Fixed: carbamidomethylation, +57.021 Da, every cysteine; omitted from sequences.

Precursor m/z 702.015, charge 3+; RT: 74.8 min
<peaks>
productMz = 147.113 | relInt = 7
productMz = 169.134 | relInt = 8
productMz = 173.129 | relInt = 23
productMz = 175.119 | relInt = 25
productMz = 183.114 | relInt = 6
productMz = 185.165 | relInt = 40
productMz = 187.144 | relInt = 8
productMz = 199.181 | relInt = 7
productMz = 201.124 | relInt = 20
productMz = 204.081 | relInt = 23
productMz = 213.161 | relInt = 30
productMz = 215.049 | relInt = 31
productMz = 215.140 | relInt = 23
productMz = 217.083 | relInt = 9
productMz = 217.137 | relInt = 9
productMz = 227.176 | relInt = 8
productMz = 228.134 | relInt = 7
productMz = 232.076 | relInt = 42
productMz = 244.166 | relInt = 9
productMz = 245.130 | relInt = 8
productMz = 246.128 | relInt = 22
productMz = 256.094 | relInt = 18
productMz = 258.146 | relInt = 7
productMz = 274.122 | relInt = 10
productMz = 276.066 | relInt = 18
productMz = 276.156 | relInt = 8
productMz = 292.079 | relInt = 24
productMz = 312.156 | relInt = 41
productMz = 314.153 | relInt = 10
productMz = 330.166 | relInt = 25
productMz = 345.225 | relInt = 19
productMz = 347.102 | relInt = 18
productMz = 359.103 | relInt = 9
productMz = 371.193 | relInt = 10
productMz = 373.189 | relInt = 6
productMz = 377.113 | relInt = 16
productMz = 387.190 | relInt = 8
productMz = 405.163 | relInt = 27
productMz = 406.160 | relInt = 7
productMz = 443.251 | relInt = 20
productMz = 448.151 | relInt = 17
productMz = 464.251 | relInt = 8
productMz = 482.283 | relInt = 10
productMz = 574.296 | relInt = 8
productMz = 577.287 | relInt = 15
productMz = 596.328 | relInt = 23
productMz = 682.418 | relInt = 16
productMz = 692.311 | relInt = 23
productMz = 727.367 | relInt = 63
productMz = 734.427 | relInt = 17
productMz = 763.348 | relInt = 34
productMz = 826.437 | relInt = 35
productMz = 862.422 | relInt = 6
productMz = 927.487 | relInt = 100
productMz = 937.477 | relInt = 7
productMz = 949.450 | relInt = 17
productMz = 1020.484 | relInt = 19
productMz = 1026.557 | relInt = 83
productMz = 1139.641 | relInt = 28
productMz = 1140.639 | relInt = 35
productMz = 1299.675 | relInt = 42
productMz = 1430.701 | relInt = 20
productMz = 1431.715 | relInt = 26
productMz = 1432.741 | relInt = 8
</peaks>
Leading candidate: ACDTLLMCIVTVMNHGLR - 0.99
Theoretical neutral mass: 2103.0097 Da | Matched intensity: 76% | From protein: Inositol 1,4,5-trisphosphate-gated calcium channel ITPR3 (Itpr3, P70227) | Organism: Mus musculus | Neutral mass: 2103.023 Da
Fragment matches:
ion	m/z
internal VT-CO	173.129
y1	175.119
internal VT-H2O	183.114
internal IV-CO	185.165
internal TL-CO	187.144
internal LL-CO	199.181
internal VT	201.124
a2	204.081
internal IV	213.161
internal TL	215.140
internal DT	217.083
internal LL	227.176
b2	232.076
internal CI-CO	246.128
internal CI	274.122
internal CD	276.066
internal MC	292.079
internal DTL-H2O	312.156
internal DTL	330.166
y3	345.225
b3	347.102
internal CDT-H2O	359.103
internal CIV	373.189
internal CDT	377.113
internal LMC	405.163
internal DTLL	443.251
b4	448.151
y8²⁺	464.251
y4	482.283
y5	596.328
y6	727.367
y7	826.437
y8	927.487
y9	1026.557
y10	1139.641
y10 M+1	1140.639
y11	1299.675
y12	1430.701
y12 M+1	1431.715

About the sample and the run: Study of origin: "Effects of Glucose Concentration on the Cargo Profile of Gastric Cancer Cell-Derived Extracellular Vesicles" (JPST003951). Species of origin: Mus musculus. Experimental condition: strain: GAN-KP gastric cancer cells; material: extracellular vesicles from conditioned medium. Digest: trypsin. MS/MS acquired on Q Exactive.